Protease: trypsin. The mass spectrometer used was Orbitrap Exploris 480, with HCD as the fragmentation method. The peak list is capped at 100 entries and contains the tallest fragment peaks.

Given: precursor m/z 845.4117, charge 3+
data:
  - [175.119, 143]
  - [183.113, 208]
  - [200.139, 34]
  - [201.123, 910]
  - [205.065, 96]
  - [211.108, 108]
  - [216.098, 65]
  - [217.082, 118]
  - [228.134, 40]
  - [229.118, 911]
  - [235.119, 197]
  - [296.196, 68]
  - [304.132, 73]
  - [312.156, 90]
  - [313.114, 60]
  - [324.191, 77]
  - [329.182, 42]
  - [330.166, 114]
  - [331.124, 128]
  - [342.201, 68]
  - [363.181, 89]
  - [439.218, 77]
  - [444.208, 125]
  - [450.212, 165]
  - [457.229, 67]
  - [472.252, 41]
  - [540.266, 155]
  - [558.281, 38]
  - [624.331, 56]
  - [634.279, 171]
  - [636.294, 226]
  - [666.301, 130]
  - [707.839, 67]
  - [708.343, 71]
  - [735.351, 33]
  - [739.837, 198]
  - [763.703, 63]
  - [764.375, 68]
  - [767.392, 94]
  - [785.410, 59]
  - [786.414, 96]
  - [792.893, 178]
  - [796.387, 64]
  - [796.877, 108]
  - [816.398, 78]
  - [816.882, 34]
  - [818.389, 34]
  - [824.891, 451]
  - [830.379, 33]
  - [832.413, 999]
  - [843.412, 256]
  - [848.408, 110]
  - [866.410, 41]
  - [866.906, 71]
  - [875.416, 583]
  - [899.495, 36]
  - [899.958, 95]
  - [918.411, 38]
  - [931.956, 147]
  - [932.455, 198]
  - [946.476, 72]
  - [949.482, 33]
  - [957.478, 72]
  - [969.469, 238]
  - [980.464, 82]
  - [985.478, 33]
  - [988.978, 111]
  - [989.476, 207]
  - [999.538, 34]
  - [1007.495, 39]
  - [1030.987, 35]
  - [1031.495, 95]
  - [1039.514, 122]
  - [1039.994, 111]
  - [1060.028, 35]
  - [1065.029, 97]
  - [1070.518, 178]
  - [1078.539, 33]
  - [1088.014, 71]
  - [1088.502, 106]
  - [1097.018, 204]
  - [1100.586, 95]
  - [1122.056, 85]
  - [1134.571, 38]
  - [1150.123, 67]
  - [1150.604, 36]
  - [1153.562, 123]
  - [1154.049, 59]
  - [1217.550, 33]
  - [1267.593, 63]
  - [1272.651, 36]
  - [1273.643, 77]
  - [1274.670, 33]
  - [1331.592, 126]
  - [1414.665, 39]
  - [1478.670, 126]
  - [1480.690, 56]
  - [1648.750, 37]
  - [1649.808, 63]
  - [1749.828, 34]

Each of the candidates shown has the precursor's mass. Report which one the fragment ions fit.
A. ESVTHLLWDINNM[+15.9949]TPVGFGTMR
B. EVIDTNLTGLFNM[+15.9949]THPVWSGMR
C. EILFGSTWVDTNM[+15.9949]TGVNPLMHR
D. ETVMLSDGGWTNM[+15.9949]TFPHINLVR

B - EVIDTNLTGLFNM[+15.9949]THPVWSGMR.

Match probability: 99%
Fragment ions: 175.119 [y1] | 200.139 [int NL-CO] | 201.123 [a2] | 211.108 [b2-H2O] | 216.098 [int TN] | 217.082 [int DT] | 228.134 [int NL] | 229.118 [b2] | 235.119 [int HP] | 312.156 [int IDT-H2O] | 313.114 [int DTN-H2O] | 324.191 [b3-H2O] | 329.182 [int TNL] | 330.166 [int IDT] | 331.124 [int DTN] | 342.201 [b3] | 363.181 [y3] | 439.218 [b4-H2O] | 444.208 [int IDTN] | 450.212 [y4] | 457.229 [b4] | 540.266 [b5-H2O] | 558.281 [b5] | 636.294 [y5] | 666.301 [y11²⁺] | 707.839 [y12-CH4SO²⁺] | 708.343 [y12-CH4SO²⁺ iso1] | 735.351 [y6] | 739.837 [y12²⁺] | 764.375 [y13-CH4SO²⁺] | 767.392 [b7-H2O] | 785.410 [b7] | 792.893 [y14-CH4SO²⁺] | 796.387 [y13²⁺] | 824.891 [y14²⁺] | 832.413 [y7] | 843.412 [b15-NH3²⁺] | 866.410 [y15-H2O²⁺] | 866.906 [y15-NH3²⁺] | 875.416 [y15²⁺] | 899.958 [y16-CH4SO²⁺] | 931.956 [y16²⁺] | 932.455 [y16²⁺ iso1] | 969.469 [y8] | 980.464 [y17-NH3²⁺] | 988.978 [y17²⁺] | 989.476 [y17²⁺ iso1] | 1007.495 [y18-CH4SO²⁺] | 1030.987 [y18-NH3²⁺] | 1039.514 [y18²⁺] | 1070.518 [y9] | 1088.014 [y19-H2O²⁺] | 1088.502 [y19-NH3²⁺] | 1097.018 [y19²⁺] | 1153.562 [y20²⁺] | 1217.550 [y10] | 1267.593 [y11-CH4SO] | 1331.592 [y11] | 1414.665 [y12-CH4SO] | 1478.670 [y12] | 1648.750 [y14] | 1749.828 [y15]